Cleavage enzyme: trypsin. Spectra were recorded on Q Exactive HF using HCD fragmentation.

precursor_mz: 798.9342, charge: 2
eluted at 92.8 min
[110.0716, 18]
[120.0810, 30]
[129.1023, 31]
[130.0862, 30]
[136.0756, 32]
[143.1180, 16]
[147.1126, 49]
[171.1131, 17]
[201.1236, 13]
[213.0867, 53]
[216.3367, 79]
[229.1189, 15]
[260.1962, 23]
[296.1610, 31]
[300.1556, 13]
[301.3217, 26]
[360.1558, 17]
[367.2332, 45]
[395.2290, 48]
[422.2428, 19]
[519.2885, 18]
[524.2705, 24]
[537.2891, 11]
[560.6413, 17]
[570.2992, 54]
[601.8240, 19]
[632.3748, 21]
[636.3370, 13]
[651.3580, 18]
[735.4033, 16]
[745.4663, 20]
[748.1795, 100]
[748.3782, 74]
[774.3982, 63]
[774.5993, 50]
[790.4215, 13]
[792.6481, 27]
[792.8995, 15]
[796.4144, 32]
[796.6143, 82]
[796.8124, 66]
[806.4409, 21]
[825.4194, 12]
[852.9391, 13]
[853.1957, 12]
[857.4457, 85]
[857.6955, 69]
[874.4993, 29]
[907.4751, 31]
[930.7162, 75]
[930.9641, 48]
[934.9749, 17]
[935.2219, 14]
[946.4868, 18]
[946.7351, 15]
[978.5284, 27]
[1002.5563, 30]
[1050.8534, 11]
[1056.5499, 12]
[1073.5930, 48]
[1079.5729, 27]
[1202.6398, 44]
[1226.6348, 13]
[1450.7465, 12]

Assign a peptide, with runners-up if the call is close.
  (-17.03)-QIAVEAQEILRTDK (99%)

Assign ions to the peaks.
y(1) +K 147.1126; y(4) +RTD 519.2885; y(5) +L 632.3748; y(6) +I 745.4663; y(7) +E 874.4993; y(8) +Q 1002.5563; y(9) +A 1073.5930; y(10) +E 1202.6398; y(10) 2+ 601.8240; y(11) 2+ +V 651.3580; b(3) +(-17.03)-QIA 296.1610; b(4) +V 395.2290; b(5) +E 524.2705; b(13) 1450.7465; y(1)-H2O 129.1023; y(1)-NH3 130.0862; a(4) 367.2332; parent-NH3 2+ 790.4215; int(AVE) 300.1556

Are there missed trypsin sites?
The enzyme failed to cut after R11, giving a count of 1.